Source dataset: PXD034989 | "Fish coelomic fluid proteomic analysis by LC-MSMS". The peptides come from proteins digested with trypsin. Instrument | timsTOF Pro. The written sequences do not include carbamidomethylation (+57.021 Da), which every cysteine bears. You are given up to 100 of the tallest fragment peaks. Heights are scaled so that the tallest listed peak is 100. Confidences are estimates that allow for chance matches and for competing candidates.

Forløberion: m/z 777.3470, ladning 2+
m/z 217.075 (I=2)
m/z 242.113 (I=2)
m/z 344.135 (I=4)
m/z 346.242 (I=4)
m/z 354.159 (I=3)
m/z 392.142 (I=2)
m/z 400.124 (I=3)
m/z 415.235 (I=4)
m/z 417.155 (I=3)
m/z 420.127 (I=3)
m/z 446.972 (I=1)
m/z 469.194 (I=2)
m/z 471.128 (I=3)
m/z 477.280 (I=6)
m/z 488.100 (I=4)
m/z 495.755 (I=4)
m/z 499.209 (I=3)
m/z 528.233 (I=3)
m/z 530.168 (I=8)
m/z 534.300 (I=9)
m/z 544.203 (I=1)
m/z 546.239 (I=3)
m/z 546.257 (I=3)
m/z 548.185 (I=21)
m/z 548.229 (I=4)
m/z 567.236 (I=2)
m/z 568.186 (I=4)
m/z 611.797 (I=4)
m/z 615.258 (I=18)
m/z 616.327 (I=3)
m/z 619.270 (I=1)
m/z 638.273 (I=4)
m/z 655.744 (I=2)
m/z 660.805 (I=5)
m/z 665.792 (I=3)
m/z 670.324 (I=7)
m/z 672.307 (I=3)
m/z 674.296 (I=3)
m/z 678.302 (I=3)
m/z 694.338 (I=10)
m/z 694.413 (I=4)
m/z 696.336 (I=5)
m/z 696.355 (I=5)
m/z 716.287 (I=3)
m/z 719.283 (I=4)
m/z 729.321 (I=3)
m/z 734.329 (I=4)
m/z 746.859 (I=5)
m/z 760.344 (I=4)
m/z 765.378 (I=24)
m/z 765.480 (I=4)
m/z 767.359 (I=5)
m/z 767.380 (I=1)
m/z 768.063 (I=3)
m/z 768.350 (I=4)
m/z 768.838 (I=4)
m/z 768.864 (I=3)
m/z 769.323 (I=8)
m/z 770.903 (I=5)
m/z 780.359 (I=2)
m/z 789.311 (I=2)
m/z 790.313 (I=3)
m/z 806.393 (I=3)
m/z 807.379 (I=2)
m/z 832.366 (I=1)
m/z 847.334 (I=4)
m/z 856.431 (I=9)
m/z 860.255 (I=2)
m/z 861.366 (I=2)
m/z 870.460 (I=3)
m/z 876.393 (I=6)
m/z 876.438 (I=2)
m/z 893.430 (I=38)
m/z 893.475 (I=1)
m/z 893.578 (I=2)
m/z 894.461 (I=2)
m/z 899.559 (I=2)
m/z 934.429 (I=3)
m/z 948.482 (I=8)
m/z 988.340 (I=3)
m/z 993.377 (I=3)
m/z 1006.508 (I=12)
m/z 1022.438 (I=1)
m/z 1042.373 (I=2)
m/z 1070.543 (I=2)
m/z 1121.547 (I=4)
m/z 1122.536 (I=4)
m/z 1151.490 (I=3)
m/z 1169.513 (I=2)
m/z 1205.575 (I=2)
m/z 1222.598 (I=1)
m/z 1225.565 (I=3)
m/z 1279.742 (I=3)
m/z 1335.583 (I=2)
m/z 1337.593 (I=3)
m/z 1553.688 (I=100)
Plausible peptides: {"SEDTDIQACGMAKK": "99%"}
Modifications: only the fixed ones
Chemical formula: C61H104N18O25S2
Calculated monoisotopic mass: 1552.6861 Da
Precursor error: -4.3 ppm
Intensity explained: 52%
Bond coverage: 10 of 13
Measured neutral mass: 1552.679 Da
Order not fixed by the main ion series: S1-E2, A12-K14
Fragment assignments: 346.24 [y3] | 477.28 [y4] | 534.30 [y5] | 694.34 [y6] | 765.38 [y7] | 893.43 [y8] | 1006.51 [y9] | 1121.55 [y10] | 1222.60 [y11] | 611.80 [y11++] | 1337.59 [y12] | 548.19 [b5] | 789.31 [b7] | 876.39 [y8-NH3] | 1205.58 [y11-NH3] | 660.81 [y12-NH3++] | 530.17 [b5-H2O] | 768.35 [p-H2O++] | 768.84 [p-NH3++] | 1553.69 [p] | 417.16 [internal-QACG]